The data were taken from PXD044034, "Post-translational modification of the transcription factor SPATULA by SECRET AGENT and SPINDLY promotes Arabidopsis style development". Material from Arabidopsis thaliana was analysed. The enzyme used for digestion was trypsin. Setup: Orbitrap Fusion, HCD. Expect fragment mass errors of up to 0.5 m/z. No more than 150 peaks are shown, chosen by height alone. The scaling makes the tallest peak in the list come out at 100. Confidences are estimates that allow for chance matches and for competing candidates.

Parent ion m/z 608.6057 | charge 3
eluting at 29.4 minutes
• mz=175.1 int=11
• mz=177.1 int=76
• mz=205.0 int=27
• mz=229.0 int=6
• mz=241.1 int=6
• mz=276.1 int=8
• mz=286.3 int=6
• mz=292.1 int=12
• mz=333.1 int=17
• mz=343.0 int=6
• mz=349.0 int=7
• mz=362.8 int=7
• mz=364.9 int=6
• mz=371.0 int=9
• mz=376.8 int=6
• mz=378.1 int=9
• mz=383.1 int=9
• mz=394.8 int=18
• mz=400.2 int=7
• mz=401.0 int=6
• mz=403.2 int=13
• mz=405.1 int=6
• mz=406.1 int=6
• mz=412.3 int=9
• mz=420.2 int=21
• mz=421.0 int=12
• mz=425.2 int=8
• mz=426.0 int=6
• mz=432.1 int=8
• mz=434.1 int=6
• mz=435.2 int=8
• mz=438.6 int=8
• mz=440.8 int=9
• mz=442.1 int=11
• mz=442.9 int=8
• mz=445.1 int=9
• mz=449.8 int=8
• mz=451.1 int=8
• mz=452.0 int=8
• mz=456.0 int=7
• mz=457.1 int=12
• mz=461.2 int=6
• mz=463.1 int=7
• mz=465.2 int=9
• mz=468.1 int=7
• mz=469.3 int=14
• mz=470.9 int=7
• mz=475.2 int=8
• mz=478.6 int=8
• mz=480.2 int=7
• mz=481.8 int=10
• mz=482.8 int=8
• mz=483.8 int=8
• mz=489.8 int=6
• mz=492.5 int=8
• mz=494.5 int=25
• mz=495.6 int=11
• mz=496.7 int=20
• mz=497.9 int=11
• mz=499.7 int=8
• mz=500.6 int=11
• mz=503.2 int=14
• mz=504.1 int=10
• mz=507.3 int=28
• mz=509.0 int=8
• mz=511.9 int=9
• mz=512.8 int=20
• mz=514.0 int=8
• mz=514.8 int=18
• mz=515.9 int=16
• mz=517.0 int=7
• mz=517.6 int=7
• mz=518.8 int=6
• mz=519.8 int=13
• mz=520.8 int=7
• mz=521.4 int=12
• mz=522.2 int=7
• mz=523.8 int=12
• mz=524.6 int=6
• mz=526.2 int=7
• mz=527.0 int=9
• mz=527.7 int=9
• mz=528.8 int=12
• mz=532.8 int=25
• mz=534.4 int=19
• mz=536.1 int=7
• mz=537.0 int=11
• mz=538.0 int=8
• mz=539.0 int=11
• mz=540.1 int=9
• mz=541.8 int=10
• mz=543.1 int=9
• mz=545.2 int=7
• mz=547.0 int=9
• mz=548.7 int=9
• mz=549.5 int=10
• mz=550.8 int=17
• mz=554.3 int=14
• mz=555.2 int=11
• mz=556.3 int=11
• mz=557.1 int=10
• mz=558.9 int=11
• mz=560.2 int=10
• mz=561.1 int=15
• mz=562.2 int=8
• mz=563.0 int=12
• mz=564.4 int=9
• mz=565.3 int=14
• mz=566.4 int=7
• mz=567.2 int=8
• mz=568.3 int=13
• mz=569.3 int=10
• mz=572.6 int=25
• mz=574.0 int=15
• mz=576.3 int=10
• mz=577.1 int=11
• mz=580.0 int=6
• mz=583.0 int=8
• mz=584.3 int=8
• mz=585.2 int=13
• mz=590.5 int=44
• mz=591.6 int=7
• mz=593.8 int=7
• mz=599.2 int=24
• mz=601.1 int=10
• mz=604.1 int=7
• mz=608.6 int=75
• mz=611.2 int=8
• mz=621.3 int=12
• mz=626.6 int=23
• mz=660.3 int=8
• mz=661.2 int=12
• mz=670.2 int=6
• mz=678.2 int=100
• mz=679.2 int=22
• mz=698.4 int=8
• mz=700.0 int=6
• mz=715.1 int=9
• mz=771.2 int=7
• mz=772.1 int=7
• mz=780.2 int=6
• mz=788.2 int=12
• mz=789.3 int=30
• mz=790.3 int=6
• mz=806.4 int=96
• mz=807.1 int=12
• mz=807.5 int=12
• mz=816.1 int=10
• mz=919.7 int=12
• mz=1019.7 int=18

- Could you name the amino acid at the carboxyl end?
  R (arginine).

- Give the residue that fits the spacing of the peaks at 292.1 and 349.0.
  Gap: 56.9 | Match: glycine (G) | Residue mass: 57.0

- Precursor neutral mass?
  Take the m/z, subtract 1.00728, multiply what remains by 3, and you get 1822.795 Da.

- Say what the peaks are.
  175.1 is y1 +R; 276.1 is y2 +T; 333.1 is y3 +G; 420.2 is y4 +S; 507.3 is y5 +S; 621.3 is y6 +N; 678.2 is y7 +G; 806.4 is y8 +Q; 205.0 is b2 +GF; 292.1 is b3 +S; 349.0 is b4 +G; 463.1 is b6 +GG; 574.0 is b12 2+; 177.1 is a2; 403.2 is b9 2+ or y4-NH3; 679.2 is y7 13C

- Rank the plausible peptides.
  GFSGGGNNNNVQGNSSGTR (99%)

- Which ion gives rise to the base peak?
  The peak at m/z 678.2 belongs to y7, i.e. the last 7 residues (GNSSGTR), charge 1+.

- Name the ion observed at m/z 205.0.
  For m/z 205.0, the assignment is b2: the first 2 residues (GF), charge 1+.